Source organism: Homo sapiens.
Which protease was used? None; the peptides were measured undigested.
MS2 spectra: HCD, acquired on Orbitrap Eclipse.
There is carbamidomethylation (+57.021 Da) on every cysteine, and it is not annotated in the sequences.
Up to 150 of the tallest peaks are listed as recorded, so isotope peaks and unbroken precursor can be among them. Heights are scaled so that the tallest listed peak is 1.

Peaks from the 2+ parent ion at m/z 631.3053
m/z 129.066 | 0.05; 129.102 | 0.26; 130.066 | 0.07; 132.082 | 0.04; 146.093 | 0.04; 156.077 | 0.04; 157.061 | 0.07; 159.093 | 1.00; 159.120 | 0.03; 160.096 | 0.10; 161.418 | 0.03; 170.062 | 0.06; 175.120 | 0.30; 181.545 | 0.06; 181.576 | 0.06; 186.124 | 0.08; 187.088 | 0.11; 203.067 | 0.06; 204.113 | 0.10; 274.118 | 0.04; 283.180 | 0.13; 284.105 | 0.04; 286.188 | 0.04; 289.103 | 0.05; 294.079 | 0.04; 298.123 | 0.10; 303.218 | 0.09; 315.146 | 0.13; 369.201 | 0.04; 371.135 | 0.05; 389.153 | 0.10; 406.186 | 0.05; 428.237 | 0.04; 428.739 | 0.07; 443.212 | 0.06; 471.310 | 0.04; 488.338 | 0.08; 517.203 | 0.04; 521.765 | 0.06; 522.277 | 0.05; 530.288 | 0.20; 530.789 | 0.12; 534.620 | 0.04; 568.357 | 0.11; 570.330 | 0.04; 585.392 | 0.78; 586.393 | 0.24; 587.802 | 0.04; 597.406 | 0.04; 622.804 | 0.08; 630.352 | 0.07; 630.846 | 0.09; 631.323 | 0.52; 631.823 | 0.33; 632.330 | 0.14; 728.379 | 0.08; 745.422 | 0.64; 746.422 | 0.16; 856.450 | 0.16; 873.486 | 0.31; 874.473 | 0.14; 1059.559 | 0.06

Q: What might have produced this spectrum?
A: SDWQCPGKKR (0.99)

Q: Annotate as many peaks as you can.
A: 159.093: immonium W; 160.096: immonium W 13C; 175.120: y1; 186.124: int. GK; 203.067: b2; 283.180: int. PGK; 286.188: y2-NH3; 289.103: int. QC; 303.218: y2; 371.135: b3-H2O; 389.153: b3; 428.739: y7-NH3^2; 443.212: int. CPGK; 471.310: y4-NH3; 488.338: y4; 517.203: b4; 521.765: y8-NH3^2; 530.288: y8^2; 530.789: y8^2 13C; 568.357: y5-NH3; 585.392: y5; 586.393: y5 13C; 587.802: y9^2; 622.804: p-NH3^2; 745.422: y6; 746.422: y6 13C; 856.450: y7-NH3; 873.486: y7; 1059.559: y8

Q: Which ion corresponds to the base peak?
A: The peak at m/z 159.093 is assigned to immonium W, which represents the immonium ion of tryptophan.